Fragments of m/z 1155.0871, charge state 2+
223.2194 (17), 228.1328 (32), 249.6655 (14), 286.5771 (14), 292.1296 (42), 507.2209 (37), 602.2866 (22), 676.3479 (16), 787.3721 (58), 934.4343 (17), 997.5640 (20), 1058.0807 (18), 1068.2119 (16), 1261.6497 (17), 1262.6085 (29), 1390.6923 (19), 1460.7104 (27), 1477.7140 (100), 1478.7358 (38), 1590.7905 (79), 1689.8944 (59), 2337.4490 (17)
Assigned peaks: 676.3479 -> y7, 1261.6497 -> y12, 1390.6923 -> y13 +E, 1477.7140 -> y14 +S, 1590.7905 -> y15 +L, 1689.8944 -> y16 +V, 507.2209 -> b5, 1460.7104 -> y14-NH3, 292.1296 -> internal-YQ
Candidate: ASYQGIVLSEEETLLANAMAAK 0.90
Modified residues: none
Molecular formula: C100H165N25O35S
Mass error: -1.0 ppm
Matched intensity: 56%
Backbone bonds with an ion: 7 of 21
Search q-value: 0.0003
Protein match: Putative Uncharacterized membrane-associated protein (NVIE_015120, A0A060HRC9)
Organism: Nitrososphaera viennensis

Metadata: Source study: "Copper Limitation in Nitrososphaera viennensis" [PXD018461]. The analysed material came from Nitrososphaera viennensis EN76. Recorded for this sample: strain: EN76; material: cells; treatment: copper limitation (TETA chelator); time: 13 days; extract: TRIzol protein extract. The proteins underwent trypsin digestion. For these measurements the instrument was Q Exactive Plus. Fragment m/z values are singly charged equivalents where a charge could be assigned, and as recorded otherwise.